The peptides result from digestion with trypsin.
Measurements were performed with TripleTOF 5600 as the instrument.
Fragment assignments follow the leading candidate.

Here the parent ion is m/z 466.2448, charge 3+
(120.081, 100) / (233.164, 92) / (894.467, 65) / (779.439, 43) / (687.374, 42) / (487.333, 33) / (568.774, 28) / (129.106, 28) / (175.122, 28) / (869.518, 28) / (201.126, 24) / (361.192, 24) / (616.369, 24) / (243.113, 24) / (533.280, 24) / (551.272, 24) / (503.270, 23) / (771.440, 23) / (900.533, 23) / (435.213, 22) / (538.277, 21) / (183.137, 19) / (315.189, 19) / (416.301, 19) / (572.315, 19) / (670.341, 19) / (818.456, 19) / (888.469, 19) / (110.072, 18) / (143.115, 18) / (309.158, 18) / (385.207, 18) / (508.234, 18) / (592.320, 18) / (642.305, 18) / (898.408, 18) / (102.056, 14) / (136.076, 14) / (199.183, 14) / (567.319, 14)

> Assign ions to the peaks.
Imm-F: 120.081
a2: 233.164
y7: 894.467
y6: 779.439
y4: 487.333
y1: 175.122
y5: 616.369
b4: 503.270
y3: 416.301
Imm-E: 102.056
Imm-Y: 136.076

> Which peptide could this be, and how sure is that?
FLNQDYEALKR (0.99)

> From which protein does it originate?
Calpain-2 catalytic subunit (A0A8C1IBK5), residues 27 to 37 (other genes whose proteins hold it: 38).

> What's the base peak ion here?
m/z 120.081 represents Imm-F, namely the immonium ion of phenylalanine.

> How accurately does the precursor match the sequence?
Calc. m/z 466.2455, error -1.5 ppm.